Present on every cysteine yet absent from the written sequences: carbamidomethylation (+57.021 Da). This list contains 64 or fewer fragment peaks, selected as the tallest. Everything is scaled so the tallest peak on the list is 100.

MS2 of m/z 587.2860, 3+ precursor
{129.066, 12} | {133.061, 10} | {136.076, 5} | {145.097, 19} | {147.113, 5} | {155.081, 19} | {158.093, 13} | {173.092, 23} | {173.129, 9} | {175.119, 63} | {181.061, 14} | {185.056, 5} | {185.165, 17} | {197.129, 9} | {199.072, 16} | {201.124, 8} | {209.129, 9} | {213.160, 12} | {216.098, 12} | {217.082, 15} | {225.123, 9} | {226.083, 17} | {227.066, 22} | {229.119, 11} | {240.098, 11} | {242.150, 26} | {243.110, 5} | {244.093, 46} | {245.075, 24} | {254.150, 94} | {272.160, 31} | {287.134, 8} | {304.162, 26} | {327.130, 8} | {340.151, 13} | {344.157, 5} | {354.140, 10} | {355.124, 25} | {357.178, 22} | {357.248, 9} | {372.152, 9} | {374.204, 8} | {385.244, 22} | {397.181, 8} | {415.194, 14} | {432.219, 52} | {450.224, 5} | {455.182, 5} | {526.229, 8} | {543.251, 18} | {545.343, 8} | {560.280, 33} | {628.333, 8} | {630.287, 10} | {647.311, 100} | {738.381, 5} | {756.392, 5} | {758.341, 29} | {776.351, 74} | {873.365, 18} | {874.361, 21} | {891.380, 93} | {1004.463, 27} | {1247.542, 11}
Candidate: ATVLQN(+0.98)QLDESQQER (90%); ATVLQ(+0.98)NQLDESQQER (5%)
Mass error: -1.3 ppm | Bonds covered: 13 of 14 | Protein's organism: Homo sapiens | Neutral mass: 1758.836 Da
Marked peaks, assuming the first: a2 = 145.097, b2-H2O = 155.081, y1-NH3 = 158.093, b2 = 173.092, int(TV-CO) = 173.129, y1 = 175.119, int(VL-CO) = 185.165, int(ES-H2O) = 199.072, int(TV) = 201.124, int(VL) = 213.160, int(SQ) = 216.098, int(ES) = 217.082, int(DE-H2O) = 227.066, int(LD) = 229.119, int(LQ) = 242.150, int(QN(+0.98)) = 244.093, int(DE) = 245.075, b3-H2O = 254.150, b3 = 272.160, y2-NH3 = 287.134, y2 = 304.162, int(SQQ) = 344.157, int(LQN(+0.98)) = 357.178, a4 = 357.248, int(QN(+0.98)Q) = 372.152, b4 = 385.244, y3-NH3 = 415.194, y3 = 432.219, y4-NH3 = 543.251, y4 = 560.280, b6 = 628.333, y5-NH3 = 630.287, y5 = 647.311, b7-H2O = 738.381, b7 = 756.392, y6-H2O = 758.341, y6 = 776.351, y7-H2O = 873.365, y7-NH3 = 874.361, y7 = 891.380, y8 = 1004.463, y10 = 1247.542

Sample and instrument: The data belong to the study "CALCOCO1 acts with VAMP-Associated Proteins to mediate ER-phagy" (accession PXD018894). Origin (species): Homo sapiens. Sample details: strain: Flp-In T-REx HEK293; material: cell lysate; genotype: stable expression of EGFP-CALCOCO1; treatment: bait: EGFP-CALCOCO1; extract: GFP immunoprecipitate. Protease used: trypsin. Instrument used: Q Exactive. Fragmentation used: HCD.